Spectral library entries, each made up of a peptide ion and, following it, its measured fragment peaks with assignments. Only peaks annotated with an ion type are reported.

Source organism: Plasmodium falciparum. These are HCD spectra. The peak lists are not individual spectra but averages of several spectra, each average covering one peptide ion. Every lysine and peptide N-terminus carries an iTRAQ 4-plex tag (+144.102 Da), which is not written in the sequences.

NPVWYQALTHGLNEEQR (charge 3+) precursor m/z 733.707
<pre>
(845.410 : 100) y7+
(455.274 : 64) b3+
(641.354 : 41) b4+
(136.076 : 38) imm(Y)
(491.739 : 32) y8++
(145.108 : 30) cleaved tag
(982.469 : 30) y8+
(804.415 : 28) b5+
(303.178 : 28) y2+
(259.152 : 23) b1+
(675.300 : 23) y5+
(159.091 : 20) imm(W)
(427.277 : 19) a3+
(788.387 : 17) y6+
(932.478 : 16) b6+
(613.355 : 15) a4+
(356.203 : 15) b2+
(432.219 : 14) y3+
(1003.510 : 12) b7+
(1083.522 : 12) y9+
(561.262 : 11) y4+
(482.734 : 10) y8-H2O++
(286.151 : 10) y2-NH3+
(779.885 : 9) y13++
</pre>
Chance of being right: 0.99

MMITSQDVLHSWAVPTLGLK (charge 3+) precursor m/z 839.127
<pre>
(772.505 : 100) y6+
(291.215 : 33) y1+
(461.321 : 31) y3+
(951.440 : 29) b7+
(110.071 : 25) imm(H)
(650.829 : 18) b10++
(520.274 : 18) b3+
(694.345 : 18) b11++
(574.405 : 17) y4+
(1050.507 : 17) b8+
(871.574 : 15) y7+
(404.299 : 14) y2+
(822.905 : 14) b13++
(942.612 : 13) y8+
(685.340 : 13) b11-H2O++
(407.190 : 13) b2+
(1163.593 : 11) b9+
(603.313 : 10) b4-H2O+
(145.108 : 9) cleaved tag
(813.900 : 8) b13-H2O++
(621.323 : 8) b4+
(276.150 : 8) b1+
(675.455 : 7) y5+
(492.279 : 7) a3+
(1215.726 : 7) y10+
(225.098 : 6) internal HS
(754.493 : 6) y6-H2O+
(676.895 : 5) y11++
(778.379 : 5) b12-H2O++
(833.125 : 5) parent-H2O+++
(787.882 : 4) b12++ iso1
(818.407 : 4) b6-H2O+
(482.215 : 4) internal HSWA
(667.889 : 4) y11-H2O++
(787.382 : 4) b12++
(199.107 : 3) internal PT
(251.150 : 3) internal LH
(708.354 : 3) b5+
(181.097 : 3) internal PT-H2O
(690.344 : 3) b5-H2O+
(998.554 : 3) y17++
(244.092 : 3) internal QD
(836.413 : 3) b6+
(207.087 : 2) internal HS-H2O
</pre>
Chance of being right: 0.99

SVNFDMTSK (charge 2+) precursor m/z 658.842
<pre>
(610.335 : 100) y4+
(291.215 : 73) y1+
(707.348 : 64) b5+
(378.247 : 60) y2+
(445.252 : 55) b3+
(479.294 : 50) y3+
(725.363 : 43) y5+
(650.329 : 39) parent-NH3++
(592.323 : 34) b4+
(986.473 : 30) y7+
(649.833 : 29) parent-H2O++
(872.429 : 24) y6+
(564.325 : 21) a4+
(145.107 : 17) cleaved tag
(232.140 : 14) b1+
(417.257 : 9) a3+
(1086.540 : 7) y8+ iso1
(690.327 : 7) b5-NH3+
(1085.540 : 7) y8+
(838.386 : 6) b6+
(331.211 : 6) b2+
(689.338 : 4) b5-H2O+
</pre>
Chance of being right: 0.99

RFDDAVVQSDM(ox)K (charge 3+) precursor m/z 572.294
<pre>
(291.215 : 100) y1+
(848.438 : 87) b6+
(749.370 : 81) b5+
(339.670 : 65) b4++
(640.310 : 59) y4+
(374.253 : 56) y2-CH4SO+
(678.334 : 50) b4+
(282.156 : 46) b3++
(576.311 : 44) y4-CH4SO+
(438.251 : 41) y2+
(820.445 : 28) a6+
(145.108 : 23) cleaved tag
(947.509 : 19) b7+
(768.366 : 18) y5+
(375.189 : 18) b5++
(553.277 : 17) y3+
(563.308 : 15) b3+
(704.368 : 14) y5-CH4SO+
(751.336 : 14) y5-NH3+
(375.685 : 13) y5-H2O++
(424.722 : 10) b6++
(919.514 : 10) a7+
(538.287 : 10) b8++
(867.435 : 9) y6+
(803.440 : 9) y6-CH4SO+
</pre>
Chance of being right: 0.99

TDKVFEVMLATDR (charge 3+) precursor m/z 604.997
<pre>
(504.784 : 100) b6++
(554.318 : 65) b7++
(575.315 : 44) y5+
(706.355 : 41) y6+
(462.230 : 36) y4+
(440.263 : 21) b5++
(805.424 : 20) y7+
(619.838 : 19) b8++
(175.118 : 16) y1+
(366.728 : 15) b4++
(361.184 : 14) b2+
(598.993 : 13) parent-H2O+++
(726.904 : 12) y11++
(317.194 : 12) b3++
(934.471 : 10) y8+
(145.108 : 9) cleaved tag
(391.195 : 8) y3+
(1008.557 : 6) b6+
(732.450 : 6) b4+
(676.385 : 6) b9++
(633.385 : 6) b3+
</pre>
Chance of being right: 0.99